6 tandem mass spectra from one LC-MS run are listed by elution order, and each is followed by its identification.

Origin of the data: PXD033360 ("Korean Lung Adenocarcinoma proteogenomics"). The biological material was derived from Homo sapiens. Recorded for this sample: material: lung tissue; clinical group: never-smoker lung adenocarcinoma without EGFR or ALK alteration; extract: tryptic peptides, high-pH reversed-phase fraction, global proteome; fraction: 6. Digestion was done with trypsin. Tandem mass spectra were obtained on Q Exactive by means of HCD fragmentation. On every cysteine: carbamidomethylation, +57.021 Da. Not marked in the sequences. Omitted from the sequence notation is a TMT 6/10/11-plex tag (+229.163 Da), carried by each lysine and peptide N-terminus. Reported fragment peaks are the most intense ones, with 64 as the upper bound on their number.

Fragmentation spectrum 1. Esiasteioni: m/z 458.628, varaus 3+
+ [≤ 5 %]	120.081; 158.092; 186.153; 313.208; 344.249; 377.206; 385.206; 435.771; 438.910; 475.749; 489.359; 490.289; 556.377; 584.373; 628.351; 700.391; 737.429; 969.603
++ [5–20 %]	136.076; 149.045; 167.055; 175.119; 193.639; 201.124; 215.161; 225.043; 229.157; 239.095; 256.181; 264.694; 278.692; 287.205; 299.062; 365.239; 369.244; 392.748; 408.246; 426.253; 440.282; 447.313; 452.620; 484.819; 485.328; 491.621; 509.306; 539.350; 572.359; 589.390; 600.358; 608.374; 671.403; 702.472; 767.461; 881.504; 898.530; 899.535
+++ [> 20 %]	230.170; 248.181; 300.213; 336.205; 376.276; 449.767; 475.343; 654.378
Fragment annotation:
- b1^2+, 193.639
- b2^2+, 229.157
- cleaved tag, 230.170
- b3^2+, 278.692
- b4^2+, 336.205
- y1, 376.276
- b5^2+, 392.748
- b2-17, 440.282
- b6^2+, 449.767
- precursor-17^3+, 452.620
- y2, 475.343
- b3-17, 539.350
- b3, 556.377
- y3-17, 572.359
- y3, 589.390
- b4-17, 654.378
- b4, 671.403
- y4, 702.472
- b5-17, 767.461
- b6-17, 881.504
- b6, 898.530
- y6-17, 899.535
Peptide call: RAVDLNVK selected as M+1 (confidence 99%)
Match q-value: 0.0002 | From protein: Mitochondrial intermediate peptidase (MIPEP, Q99797)

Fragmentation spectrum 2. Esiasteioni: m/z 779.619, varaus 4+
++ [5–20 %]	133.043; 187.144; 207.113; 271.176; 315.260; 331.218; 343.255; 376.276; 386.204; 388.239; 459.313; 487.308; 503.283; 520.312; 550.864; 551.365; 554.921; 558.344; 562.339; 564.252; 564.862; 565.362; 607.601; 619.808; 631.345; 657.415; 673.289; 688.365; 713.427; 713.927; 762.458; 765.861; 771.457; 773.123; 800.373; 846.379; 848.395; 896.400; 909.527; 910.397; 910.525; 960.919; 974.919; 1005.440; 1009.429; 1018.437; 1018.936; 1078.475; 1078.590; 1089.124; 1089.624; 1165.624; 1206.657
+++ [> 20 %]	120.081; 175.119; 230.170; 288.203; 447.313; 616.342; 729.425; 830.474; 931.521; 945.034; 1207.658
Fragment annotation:
- imm F, 120.081
- imm C(cam), 133.043
- y1, 175.119
- cleaved tag, 230.170
- y2-17, 271.176
- y2, 288.203
- a1, 315.260
- b1, 343.255
- y3-17, 386.204
- b2, 503.283
- b11^3+, 564.252
- y5, 616.342
- b8^2+, 619.808
- b3, 631.345
- b4, 688.365
- y6, 729.425
- b10^2+, 765.861
- y7, 830.474
- b5, 848.395
- b12^2+, 910.397
- y8, 931.521
- b13^2+, 974.919
- b14-18^2+, 1009.429
- b14^2+, 1018.437
- b14^2+ isotope, 1018.936
- y9, 1078.590
- y10, 1165.624
Peptide call: ICQGCPHRYECEESFTTLNVDIR selected as M+2 (confidence 99%)
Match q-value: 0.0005

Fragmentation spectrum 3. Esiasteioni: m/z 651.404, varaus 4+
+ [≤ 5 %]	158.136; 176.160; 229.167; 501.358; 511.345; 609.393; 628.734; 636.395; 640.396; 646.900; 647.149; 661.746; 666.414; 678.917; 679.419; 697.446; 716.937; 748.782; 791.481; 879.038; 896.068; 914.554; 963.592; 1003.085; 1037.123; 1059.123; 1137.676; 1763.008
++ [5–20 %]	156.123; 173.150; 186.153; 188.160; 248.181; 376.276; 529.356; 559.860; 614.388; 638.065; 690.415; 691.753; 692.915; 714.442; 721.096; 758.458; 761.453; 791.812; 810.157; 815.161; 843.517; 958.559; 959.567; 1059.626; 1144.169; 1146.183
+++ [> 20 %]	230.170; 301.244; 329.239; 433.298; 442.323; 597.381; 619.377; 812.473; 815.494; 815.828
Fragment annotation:
- cleaved tag, 230.170
- a1, 301.244
- b1, 329.239
- y1, 376.276
- y2, 433.298
- b2, 442.323
- a3, 501.358
- b3-18, 511.345
- b3, 529.356
- y6^2+, 559.860
- y10^3+, 597.381
- y7^2+, 609.393
- b11^3+, 614.388
- y3, 619.377
- b12^3+, 638.065
- precursor-17^4+, 646.900
- precursor-17^4+ isotope, 647.149
- b13^3+, 661.746
- y8^2+, 666.414
- y4, 690.415
- y13^3+, 691.753
- b9^2+, 692.915
- b5, 697.446
- y9^2+, 716.937
- y15^3+, 758.458
- y5, 761.453
- b6, 812.473
- y13^2+, 1037.123
Peptide call: VLSPADKTNVKAAWGK selected as M+1 (confidence 99%)
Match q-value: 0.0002 | From protein: Hemoglobin subunit alpha (HBA1, P69905)

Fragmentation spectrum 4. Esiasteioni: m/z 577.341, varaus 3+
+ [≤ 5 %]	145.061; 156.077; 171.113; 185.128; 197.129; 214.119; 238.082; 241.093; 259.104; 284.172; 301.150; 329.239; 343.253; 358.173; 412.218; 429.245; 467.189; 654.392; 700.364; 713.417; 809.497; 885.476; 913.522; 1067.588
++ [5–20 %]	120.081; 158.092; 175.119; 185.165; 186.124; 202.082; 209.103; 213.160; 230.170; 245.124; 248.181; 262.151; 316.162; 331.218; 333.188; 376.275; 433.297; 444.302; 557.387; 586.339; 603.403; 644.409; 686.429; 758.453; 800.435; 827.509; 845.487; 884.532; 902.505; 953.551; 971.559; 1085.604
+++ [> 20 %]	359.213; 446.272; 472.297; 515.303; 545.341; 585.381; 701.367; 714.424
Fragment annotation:
- internal GS, 145.061
- y1-17, 158.092
- internal LG, 171.113
- y1, 175.119
- internal IA, 185.128
- internal VI-28, 185.165
- internal NV-28, 186.124
- internal SN, 202.082
- internal VI, 213.160
- internal NV, 214.119
- cleaved tag, 230.170
- internal GSN-18, 241.093
- y2-17, 245.124
- internal GSN, 259.104
- y2, 262.151
- internal SNV, 301.150
- y3-17, 316.162
- a1, 331.218
- y3, 333.188
- internal GSNV, 358.173
- b1, 359.213
- y4-17, 429.245
- a2, 444.302
- y4, 446.272
- b2, 472.297
- y5, 545.341
- a3, 557.387
- b3, 585.381
- y6, 644.409
- a4, 686.429
- b4, 714.424
- y7, 758.453
- b5-18, 809.497
- b5, 827.509
- y8, 845.487
- b6, 884.532
- y9-17, 885.476
- y9, 902.505
- b7-18, 953.551
- b7, 971.559
- b8-18, 1067.588
- b8, 1085.604
Peptide call: ELLELGSNVVIASR selected as M+1 (confidence 99%)
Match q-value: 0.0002 | From protein: Peroxisomal trans-2-enoyl-CoA reductase (PECR, Q9BY49)

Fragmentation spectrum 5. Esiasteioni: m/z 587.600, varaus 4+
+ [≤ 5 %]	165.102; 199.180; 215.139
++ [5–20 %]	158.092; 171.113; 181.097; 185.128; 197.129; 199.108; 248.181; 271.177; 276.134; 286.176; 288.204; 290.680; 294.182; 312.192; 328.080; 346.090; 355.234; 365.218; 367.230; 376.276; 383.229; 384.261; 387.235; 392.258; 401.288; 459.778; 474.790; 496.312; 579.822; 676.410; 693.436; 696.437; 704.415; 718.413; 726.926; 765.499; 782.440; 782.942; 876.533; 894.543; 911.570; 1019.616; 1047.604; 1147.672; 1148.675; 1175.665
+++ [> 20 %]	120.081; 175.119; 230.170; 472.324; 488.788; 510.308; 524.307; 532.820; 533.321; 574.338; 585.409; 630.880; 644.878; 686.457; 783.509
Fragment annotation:
- imm F, 120.081
- y1-17, 158.092
- internal PT-28, 171.113
- y1, 175.119
- internal PT-18, 181.097
- internal IA, 185.128
- internal TI-18, 197.129
- internal PT, 199.108
- internal TI, 215.139
- cleaved tag, 230.170
- y2-17, 271.177
- internal FQ, 276.134
- internal TIA, 286.176
- y2, 288.204
- b3^2+, 290.680
- internal PTI-18, 294.182
- internal PTI, 312.192
- b1, 367.230
- internal PTIA, 383.229
- y3-17, 384.261
- b5-17^2+, 387.235
- y7^2+, 392.258
- y3, 401.288
- y4, 472.324
- b6^2+, 488.788
- internal PTIAL, 496.312
- b7^2+, 524.307
- b8-17^2+, 579.822
- y5, 585.409
- b9^2+, 644.878
- b4-17, 676.410
- y6, 686.457
- b4, 693.436
- b10^2+, 718.413
- y7-18, 765.499
- b11^2+, 782.440
- b11^2+ isotope, 782.942
- y7, 783.509
- y8-17, 894.543
- y8, 911.570
- a7, 1019.616
- b7, 1047.604
- a8, 1147.672
- a8 isotope, 1148.675
- b8, 1175.665
Peptide call: HGRLPWAQLFQPTIALLR selected as M+1 (confidence 99%)
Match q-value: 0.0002 | From protein: Glutathione hydrolase 5 proenzyme (GGT5, P36269)

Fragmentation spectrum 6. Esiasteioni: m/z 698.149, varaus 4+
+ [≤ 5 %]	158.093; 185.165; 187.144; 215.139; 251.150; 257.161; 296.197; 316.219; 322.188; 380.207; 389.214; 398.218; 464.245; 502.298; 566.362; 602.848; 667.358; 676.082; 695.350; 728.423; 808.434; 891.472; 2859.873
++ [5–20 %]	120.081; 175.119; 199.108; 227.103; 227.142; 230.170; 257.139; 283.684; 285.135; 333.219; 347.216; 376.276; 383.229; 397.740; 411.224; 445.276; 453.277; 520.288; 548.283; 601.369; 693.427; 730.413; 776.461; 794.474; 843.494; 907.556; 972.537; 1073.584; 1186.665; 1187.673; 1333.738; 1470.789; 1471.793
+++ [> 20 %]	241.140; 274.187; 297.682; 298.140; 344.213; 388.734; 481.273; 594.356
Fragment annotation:
- imm F, 120.081
- y1-17, 158.093
- y1, 175.119
- internal TL-28, 187.144
- internal PE-28, 199.108
- internal TL, 215.139
- internal PE, 227.103
- cleaved tag, 230.170
- b2^2+, 241.140
- internal HL, 251.150
- internal HF-28, 257.139
- y2-17, 257.161
- y2, 274.187
- internal HF, 285.135
- b3^2+, 297.682
- internal PEA, 298.140
- a1, 316.219
- internal AIH, 322.188
- b1, 344.213
- b4^2+, 347.216
- b5-18^2+, 388.734
- y3, 389.214
- b5^2+, 397.740
- internal IHF, 398.218
- internal LPEA, 411.224
- b6-18^2+, 445.276
- a2, 453.277
- b2-17, 464.245
- b2, 481.273
- y4, 502.298
- internal PEAIH, 548.283
- a3, 566.362
- b3, 594.356
- y5, 601.369
- b9^2+, 602.848
- b4, 693.427
- internal PEAIHF, 695.350
- y6, 730.413
- b5-18, 776.461
- b5, 794.474
- y7, 843.494
- b6, 907.556
- y8, 972.537
- y9, 1073.584
- y10, 1186.665
- b9-17, 1187.673
- y11, 1333.738
- y12, 1470.789
- y12 isotope, 1471.793
Peptide call: NHLVTLPEAIHFLTEIEVLDVR selected as M+2 (confidence 99%)
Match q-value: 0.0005 | From protein: Protein flightless-1 homolog (FLII, Q13045)